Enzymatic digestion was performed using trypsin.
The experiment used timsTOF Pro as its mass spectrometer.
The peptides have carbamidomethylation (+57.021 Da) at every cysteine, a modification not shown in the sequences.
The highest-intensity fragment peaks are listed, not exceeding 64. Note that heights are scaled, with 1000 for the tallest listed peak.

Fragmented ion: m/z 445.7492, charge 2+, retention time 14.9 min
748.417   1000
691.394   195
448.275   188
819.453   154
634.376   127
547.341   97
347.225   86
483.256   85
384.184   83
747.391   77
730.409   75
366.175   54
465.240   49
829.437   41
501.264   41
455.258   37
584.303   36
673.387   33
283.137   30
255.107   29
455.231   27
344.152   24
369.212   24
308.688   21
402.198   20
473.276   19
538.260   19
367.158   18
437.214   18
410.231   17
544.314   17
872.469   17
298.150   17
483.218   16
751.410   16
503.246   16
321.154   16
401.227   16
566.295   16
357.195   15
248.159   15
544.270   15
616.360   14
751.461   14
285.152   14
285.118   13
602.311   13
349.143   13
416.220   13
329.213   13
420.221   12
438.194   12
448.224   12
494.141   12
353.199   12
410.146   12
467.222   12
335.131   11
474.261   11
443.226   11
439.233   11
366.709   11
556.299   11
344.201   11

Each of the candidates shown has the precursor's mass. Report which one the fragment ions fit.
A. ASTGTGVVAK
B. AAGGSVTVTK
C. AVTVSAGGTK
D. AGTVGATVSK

Answer: B
The b and y ions that match come to 2 for A, 12 for B, 3 for C and 2 for D.

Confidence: 0.99
Peak identities:
y2	248.16
y6-H2O^2	308.69
y3-H2O	329.21
b5	344.15
y3	347.23
y9-H2O^2	401.23
y9^2	410.23
b6	443.23
y4	448.28
b7	544.27
y5	547.34
y6-H2O	616.36
y6	634.38
y7-H2O	673.39
y7	691.39
y8-H2O	730.41
y8	748.42
y9	819.45